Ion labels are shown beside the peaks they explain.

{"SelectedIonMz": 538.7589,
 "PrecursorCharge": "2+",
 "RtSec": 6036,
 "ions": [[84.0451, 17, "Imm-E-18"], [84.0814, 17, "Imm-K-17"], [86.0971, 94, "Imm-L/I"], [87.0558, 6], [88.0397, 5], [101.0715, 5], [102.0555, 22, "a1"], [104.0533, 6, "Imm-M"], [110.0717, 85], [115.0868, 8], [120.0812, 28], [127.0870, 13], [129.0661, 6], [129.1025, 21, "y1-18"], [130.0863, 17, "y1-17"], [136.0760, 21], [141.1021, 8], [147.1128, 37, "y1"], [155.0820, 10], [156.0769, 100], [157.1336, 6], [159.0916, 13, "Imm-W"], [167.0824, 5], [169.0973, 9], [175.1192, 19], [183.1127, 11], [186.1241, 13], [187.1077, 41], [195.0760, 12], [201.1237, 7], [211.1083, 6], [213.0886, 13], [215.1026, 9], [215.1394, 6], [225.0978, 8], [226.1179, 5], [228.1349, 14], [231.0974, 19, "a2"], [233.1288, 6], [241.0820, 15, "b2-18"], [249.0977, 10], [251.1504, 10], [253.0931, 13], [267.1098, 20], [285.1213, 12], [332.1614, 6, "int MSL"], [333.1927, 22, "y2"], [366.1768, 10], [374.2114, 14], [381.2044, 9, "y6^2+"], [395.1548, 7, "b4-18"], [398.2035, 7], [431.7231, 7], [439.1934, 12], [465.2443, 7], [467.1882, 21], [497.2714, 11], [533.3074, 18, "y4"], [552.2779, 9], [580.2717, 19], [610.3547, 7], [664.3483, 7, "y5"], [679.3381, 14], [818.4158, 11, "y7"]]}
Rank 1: EEGPMSLWK, firm, 99%
Molecular formula: C48H73N11O15S
Error: +2.2 ppm
Matched intensity: 34%
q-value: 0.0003
Protein match: Probable calcium-binding mitochondrial carrier K02F3.2 (K02F3.2, Q21153)
Residues: 622-630
Protein's organism: Caenorhabditis elegans
Precursor neutral mass: 1075.503 Da
Residues the ladder does not order: S6-L7

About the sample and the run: The study's record names Caenorhabditis elegans and Homo sapiens. Proteolytic enzyme: trypsin. The instrument was Q Exactive HF, and the fragmentation method was HCD.